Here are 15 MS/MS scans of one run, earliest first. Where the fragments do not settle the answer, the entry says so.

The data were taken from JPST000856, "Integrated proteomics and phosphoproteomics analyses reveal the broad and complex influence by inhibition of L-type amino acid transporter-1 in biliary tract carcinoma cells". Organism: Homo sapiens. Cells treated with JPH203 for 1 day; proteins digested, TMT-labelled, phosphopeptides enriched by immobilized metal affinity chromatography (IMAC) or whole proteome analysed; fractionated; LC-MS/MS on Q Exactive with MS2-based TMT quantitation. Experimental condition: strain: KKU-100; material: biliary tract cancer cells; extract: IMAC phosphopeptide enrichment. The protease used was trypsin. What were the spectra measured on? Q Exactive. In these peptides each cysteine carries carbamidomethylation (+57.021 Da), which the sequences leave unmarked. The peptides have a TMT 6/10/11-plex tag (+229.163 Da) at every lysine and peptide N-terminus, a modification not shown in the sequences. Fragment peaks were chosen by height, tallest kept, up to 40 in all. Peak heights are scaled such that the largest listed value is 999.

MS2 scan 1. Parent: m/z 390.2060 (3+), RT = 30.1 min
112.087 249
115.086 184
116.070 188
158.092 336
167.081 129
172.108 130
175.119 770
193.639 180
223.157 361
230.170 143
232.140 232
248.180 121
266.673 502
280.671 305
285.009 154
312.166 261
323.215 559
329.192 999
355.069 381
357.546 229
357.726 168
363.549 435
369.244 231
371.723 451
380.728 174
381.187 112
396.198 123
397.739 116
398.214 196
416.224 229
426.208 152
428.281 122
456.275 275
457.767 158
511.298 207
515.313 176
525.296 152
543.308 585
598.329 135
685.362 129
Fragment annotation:
y1	175.12
y2	232.14
y3	329.19
b1²⁺	193.64
b3²⁺	280.67
y1-NH3	158.09
y3-NH3	312.17
y4-H3PO4	398.21
y5-H3PO4	511.30
y6-H3PO4	598.33
y7-H3PO4	685.36
b2-NH3	456.28
b3-NH3	543.31
b5-H3PO4²⁺	371.72
prec-H3PO4³⁺	357.55
immonium R-NH3	112.09
cleaved tag	230.17
Sequence: RSSLS[Phospho]PGR
Conf.: very likely, 85%
Other possibilities: SRSLS[Phospho]PGR (long shot, 10%)
Mods: phosphorylation on S5
Chemical formula: C42[13C]4H83N15[15N]O17P
Mass error: -0.2 ppm
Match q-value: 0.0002
Source protein: Probable ATP-dependent RNA helicase DDX23 (DDX23, Q9BUQ8)
Protein positions: 105-112
Neutral mass: 1167.596 Da
Stretches of unproven order: L4-S5

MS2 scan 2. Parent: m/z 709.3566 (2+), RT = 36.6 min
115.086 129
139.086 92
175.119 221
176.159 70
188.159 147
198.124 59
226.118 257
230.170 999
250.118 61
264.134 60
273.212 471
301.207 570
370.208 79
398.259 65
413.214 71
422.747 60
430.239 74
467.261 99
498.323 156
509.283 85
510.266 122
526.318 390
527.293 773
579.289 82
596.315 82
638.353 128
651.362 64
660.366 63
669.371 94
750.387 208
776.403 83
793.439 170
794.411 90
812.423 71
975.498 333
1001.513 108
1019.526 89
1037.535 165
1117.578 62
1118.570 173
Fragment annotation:
y1	175.12
y4	430.24
y5	527.29
b1	301.21
b2	398.26
b3	526.32
y4-NH3	413.21
y5-NH3	510.27
y6-H3PO4	596.32
y8-H3PO4	794.41
y10-H3PO4	1019.53
b6-H3PO4	793.44
a1	273.21
a3	498.32
prec-H3PO4²⁺	660.37
int(PQ-CO)	198.12
int(PQ)	226.12
cleaved tag	230.17
Sequence: APQPTS[Phospho]PPASR
Conf.: near certain, 98%
Mods: phosphorylation on S6
Chemical formula: C55[13C]4H98N16[15N]O21P
Mass error: +1.5 ppm
Source protein: Probable E3 ubiquitin-protein ligase DTX2 (DTX2, Q86UW9)
Protein positions: 355-365
Neutral mass: 1416.699 Da
Stretches of unproven order: P4-S6, P8-S10

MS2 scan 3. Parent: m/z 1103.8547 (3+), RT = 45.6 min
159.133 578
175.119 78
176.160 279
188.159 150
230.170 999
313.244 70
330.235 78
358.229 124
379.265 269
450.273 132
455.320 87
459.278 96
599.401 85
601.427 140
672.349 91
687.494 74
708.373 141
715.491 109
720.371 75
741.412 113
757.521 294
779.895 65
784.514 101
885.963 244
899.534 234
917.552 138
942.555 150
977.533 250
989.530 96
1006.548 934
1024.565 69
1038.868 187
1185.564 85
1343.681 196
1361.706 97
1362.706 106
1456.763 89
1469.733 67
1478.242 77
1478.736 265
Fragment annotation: no assignments
Sequence: no peptide assigned
Neutral mass: 3308.542 Da

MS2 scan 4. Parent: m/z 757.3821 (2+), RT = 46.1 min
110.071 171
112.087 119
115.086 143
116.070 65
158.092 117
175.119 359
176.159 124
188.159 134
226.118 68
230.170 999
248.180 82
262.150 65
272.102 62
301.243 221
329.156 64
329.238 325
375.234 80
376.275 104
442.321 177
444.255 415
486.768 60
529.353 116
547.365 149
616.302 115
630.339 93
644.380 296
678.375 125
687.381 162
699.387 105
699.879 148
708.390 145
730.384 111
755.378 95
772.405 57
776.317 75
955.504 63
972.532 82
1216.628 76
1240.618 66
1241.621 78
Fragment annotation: no assignments
Sequence: no confident match
Neutral mass: 1512.750 Da

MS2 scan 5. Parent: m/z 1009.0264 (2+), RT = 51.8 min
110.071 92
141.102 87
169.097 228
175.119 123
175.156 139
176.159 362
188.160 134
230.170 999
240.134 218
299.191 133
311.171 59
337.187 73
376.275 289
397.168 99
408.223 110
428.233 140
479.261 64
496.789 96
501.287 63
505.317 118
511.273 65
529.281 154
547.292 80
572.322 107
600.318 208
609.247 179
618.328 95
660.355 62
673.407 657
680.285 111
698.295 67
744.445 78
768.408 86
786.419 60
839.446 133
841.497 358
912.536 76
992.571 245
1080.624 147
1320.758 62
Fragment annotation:
y1	376.28
y2	505.32
y4	673.41
y5	744.45
y6	841.50
y7	912.54
y9	1080.62
b1	397.17
b4	698.30
b2-H3PO4	428.23
b3-H3PO4	529.28
b3-H2O	609.25
b4-H3PO4	600.32
b4-H2O	680.29
b6-H3PO4	768.41
b7-H3PO4	839.45
int(AP-CO)	141.10
int(AP)	169.10
int(APA)	240.13
int(APAA)	311.17
int(PAAP)	337.19
int(PAAPA)	408.22
int(PAAPAA)	479.26
cleaved tag	230.17
Sequence: S[Phospho]ETAPAAPAAPAPAEK
Conf.: near certain, 99%
Mods: phosphorylation on S1
Chemical formula: C80[13C]8H144N19[15N]2O30P
Mass error: +2.4 ppm
Source protein: Histone H1.4 (H1-4, P10412)
Protein positions: 2-17
Neutral mass: 2016.038 Da
Stretches of unproven order: E2-A4, P5-A7, P8-A9, P13-A14

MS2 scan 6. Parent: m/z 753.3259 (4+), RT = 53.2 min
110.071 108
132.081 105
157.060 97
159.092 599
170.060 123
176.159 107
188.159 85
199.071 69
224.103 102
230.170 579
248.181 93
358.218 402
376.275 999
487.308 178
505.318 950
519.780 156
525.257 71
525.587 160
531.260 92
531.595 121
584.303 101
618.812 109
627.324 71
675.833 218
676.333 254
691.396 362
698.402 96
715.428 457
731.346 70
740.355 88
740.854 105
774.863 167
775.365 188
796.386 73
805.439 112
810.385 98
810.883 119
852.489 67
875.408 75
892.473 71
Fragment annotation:
y1	376.28
y2	505.32
y3	691.40
y4	805.44
y5	892.47
b4	715.43
b4²⁺	358.22
b5	852.49
b7²⁺	519.78
b8²⁺	584.30
y2-H2O	487.31
y7-NH3²⁺	525.26
b4-NH3	698.40
b9-H3PO4²⁺	618.81
b10-H3PO4²⁺	675.83
b11-H3PO4²⁺	740.36
immonium H	110.07
immonium W	159.09
cleaved tag	230.17
b10-H3PO4²⁺ isotope	676.33
b11-H3PO4²⁺ isotope	740.85
Sequence: TRLDHGEES[Phospho]NES[Phospho]AESSSNWEK
Conf.: toss-up, 40%
Other possibilities: TRLDHGEES[Phospho]NESAES[Phospho]SSNWEK (long shot, 30%); TRLDHGEES[Phospho]NESAESS[Phospho]SNWEK (long shot, 25%)
Source protein: SWI/SNF-related matrix-associated actin-dependent regulator of chromatin subfamily A containing DEAD/H box 1 (SMARCAD1, Q9H4L7)
Protein positions: 231-251
Neutral mass: 3009.274 Da

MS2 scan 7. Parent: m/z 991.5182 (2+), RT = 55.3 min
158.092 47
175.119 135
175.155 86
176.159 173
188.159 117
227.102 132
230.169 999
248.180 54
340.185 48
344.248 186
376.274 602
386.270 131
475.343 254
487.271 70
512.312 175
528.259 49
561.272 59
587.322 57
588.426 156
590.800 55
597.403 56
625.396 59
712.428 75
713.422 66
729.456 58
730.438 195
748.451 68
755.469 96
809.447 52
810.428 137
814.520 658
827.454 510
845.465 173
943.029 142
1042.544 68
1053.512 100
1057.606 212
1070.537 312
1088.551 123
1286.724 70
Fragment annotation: no assignments
Sequence: not identified
Neutral mass: 1981.022 Da

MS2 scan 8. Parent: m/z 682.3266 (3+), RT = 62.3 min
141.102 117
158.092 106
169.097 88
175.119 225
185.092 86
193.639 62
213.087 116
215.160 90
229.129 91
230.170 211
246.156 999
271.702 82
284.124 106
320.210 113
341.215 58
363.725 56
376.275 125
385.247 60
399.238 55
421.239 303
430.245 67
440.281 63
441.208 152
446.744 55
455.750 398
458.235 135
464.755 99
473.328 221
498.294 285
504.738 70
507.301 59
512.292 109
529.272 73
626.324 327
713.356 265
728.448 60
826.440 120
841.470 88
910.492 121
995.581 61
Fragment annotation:
y1	175.12
y2	246.16
y4	458.24
y5	529.27
y6	626.32
y7	713.36
y8	826.44
b1²⁺	193.64
y1-NH3	158.09
y2-NH3	229.13
y4-NH3	441.21
b2-NH3	440.28
b4-H3PO4²⁺	320.21
b5-H3PO4²⁺	363.73
b6-H3PO4	841.47
b6-H3PO4²⁺	421.24
b7-H3PO4²⁺	504.74
int(PA-CO)	141.10
int(PA)	169.10
int(SP)	185.09
int(PD)	213.09
int(APD)	284.12
cleaved tag	230.17
Sequence: RALS[Phospho]SDS[Phospho]ILSPAPDAR
Conf.: very likely, 85%
Other possibilities: RALSS[Phospho]DS[Phospho]ILSPAPDAR (long shot, 10%)
Mods: phosphorylation on S4 and phosphorylation on S7
Chemical formula: C77[13C]4H140N23[15N]O33P2
Mass error: -0.7 ppm
Source protein: Mitotic interactor and substrate of PLK1 (MISP, Q8IVT2)
Protein positions: 391-406
Neutral mass: 2043.958 Da
Stretches of unproven order: A2-I8, P13-D14

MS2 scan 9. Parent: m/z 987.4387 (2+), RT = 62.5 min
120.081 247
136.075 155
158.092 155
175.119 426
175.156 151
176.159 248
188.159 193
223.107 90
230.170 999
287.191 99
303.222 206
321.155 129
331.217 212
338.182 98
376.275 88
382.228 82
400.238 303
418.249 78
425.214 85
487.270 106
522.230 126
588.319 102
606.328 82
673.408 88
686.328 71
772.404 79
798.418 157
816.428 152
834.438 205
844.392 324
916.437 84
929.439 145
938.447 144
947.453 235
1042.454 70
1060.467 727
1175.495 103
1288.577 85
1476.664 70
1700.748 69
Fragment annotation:
y1	175.12
y2	338.18
y3	425.21
y5	686.33
y7	844.39
y9	1060.47
y10	1175.50
y11	1288.58
b1	331.22
b2	418.25
y1-NH3	158.09
y2-NH3	321.16
y4-NH3	522.23
y9-H2O	1042.45
b2-H2O	400.24
b3-H3PO4	487.27
b4-H3PO4	588.32
b6-H3PO4	816.43
a1	303.22
prec-H3PO4²⁺	938.45
immonium F	120.08
immonium Y	136.08
cleaved tag	230.17
Sequence: TSS[Phospho]TLDSEGTFNSYR
Conf.: toss-up, 50%
Other possibilities: TS[Phospho]STLDSEGTFNSYR (long shot, 30%); TSST[Phospho]LDSEGTFNSYR (long shot, 20%)
Source protein: TBC1 domain family member 5 (TBC1D5, Q92609)
Protein positions: 42-56
Neutral mass: 1972.863 Da

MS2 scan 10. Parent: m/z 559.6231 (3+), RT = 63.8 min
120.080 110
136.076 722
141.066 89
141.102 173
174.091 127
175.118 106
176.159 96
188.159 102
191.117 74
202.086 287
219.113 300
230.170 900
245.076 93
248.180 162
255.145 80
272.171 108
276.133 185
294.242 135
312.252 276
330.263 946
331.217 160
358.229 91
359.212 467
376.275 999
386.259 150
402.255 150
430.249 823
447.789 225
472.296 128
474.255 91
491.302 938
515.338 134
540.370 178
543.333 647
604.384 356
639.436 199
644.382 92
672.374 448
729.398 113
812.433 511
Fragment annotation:
y1	376.28
y2	491.30
y3	604.38
b1	359.21
b2	430.25
b3	543.33
b4	672.37
b5	729.40
b6-H3PO4	812.43
a1	331.22
a2	402.26
a3	515.34
a4	644.38
immonium Y	136.08
cleaved tag	230.17
Sequence: EAIEGT[Phospho]YIDK
Conf.: likely, 80%
Other possibilities: EAIEGTY[Phospho]IDK (long shot, 20%)
Source protein: Small ribosomal subunit protein uS17 (RPS11, P62280)
Protein positions: 49-58
Neutral mass: 1675.847 Da

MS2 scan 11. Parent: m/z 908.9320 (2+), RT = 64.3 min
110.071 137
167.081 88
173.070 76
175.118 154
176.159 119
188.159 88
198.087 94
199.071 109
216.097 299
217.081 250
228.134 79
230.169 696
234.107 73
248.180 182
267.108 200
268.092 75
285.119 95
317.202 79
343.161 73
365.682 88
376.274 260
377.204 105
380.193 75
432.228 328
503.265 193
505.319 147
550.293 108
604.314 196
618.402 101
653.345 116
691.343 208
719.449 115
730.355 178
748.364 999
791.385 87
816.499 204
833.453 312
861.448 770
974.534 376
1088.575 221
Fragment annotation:
y2	234.11
b1	317.20
b2	432.23
b3	503.27
b4	604.31
b5	691.34
b6	748.36
b7	861.45
b8	974.53
b9	1088.58
y2-H2O	216.10
y2-NH3	217.08
b6-H2O	730.36
a7	833.45
int(LN)	228.13
cleaved tag	230.17
Sequence: SDATSGILNST[Phospho]NIQS
Conf.: toss-up, 50%
Other possibilities: SDATSGILNS[Phospho]TNIQS (toss-up, 50%)
Source protein: Protein regulator of cytokinesis 1 (PRC1, O43663)
Protein positions: 606-620
Neutral mass: 1815.849 Da

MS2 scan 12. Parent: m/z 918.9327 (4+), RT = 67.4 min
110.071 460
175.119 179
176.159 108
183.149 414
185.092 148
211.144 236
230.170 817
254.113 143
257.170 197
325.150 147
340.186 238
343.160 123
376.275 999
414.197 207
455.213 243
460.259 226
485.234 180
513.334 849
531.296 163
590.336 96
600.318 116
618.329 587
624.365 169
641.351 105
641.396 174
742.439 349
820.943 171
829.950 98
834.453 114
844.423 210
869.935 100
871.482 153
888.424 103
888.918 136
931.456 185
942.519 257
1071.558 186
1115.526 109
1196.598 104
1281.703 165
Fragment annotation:
y1	376.28
y2	513.33
y2²⁺	257.17
y3	641.40
y4	742.44
y5	871.48
y6	942.52
y7	1071.56
y9	1281.70
y9²⁺	641.35
b2	460.26
b3	531.30
b4	618.33
b6	844.42
b7	931.46
y3-NH3	624.37
b4-H2O	600.32
a4	590.34
int(PI-CO)	183.15
int(SP)	185.09
int(PI)	211.14
int(PIE)	340.19
int(PIED)	455.21
immonium H	110.07
cleaved tag	230.17
Sequence: TEASPESM[Oxidation]LS[Phospho]PSHGSNPIEDPLEAETQHK
Conf.: toss-up, 60%
Other possibilities: TEASPESM[Oxidation]LSPS[Phospho]HGSNPIEDPLEAETQHK (long shot, 15%); TEASPESM[Oxidation]LSPSHGS[Phospho]NPIEDPLEAETQHK (long shot, 10%)
Source protein: Bromodomain-containing protein 8 (BRD8, Q9H0E9)
Protein positions: 576-604
Neutral mass: 3671.702 Da

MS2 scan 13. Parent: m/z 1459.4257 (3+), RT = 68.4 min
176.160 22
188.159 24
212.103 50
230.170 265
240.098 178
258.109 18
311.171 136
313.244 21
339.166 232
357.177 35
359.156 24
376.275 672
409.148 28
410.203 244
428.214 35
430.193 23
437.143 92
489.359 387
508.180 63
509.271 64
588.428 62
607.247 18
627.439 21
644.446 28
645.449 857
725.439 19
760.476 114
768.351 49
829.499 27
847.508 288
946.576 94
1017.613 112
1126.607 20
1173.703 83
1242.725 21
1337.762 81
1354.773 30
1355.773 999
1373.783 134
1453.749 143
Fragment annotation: no assignments
Sequence: unidentified
Neutral mass: 4375.255 Da

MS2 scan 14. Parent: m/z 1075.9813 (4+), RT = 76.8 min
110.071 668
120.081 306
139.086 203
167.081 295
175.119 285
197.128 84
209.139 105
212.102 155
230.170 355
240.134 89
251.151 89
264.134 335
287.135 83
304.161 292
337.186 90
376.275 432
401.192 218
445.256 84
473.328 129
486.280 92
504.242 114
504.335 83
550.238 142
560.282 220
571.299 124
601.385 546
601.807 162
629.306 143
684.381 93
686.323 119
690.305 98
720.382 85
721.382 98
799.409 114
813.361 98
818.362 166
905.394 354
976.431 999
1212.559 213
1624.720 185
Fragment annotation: no assignments
Sequence: none found
Neutral mass: 4299.896 Da

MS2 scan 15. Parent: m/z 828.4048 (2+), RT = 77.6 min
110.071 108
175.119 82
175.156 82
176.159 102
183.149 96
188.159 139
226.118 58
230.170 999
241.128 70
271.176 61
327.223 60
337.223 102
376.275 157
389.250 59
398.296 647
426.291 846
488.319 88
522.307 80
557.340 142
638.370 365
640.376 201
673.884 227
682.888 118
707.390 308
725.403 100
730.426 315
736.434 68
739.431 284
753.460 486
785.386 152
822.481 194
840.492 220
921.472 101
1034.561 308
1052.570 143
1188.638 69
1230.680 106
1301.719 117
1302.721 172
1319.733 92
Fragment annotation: no assignments
Sequence: unidentified
Neutral mass: 1654.795 Da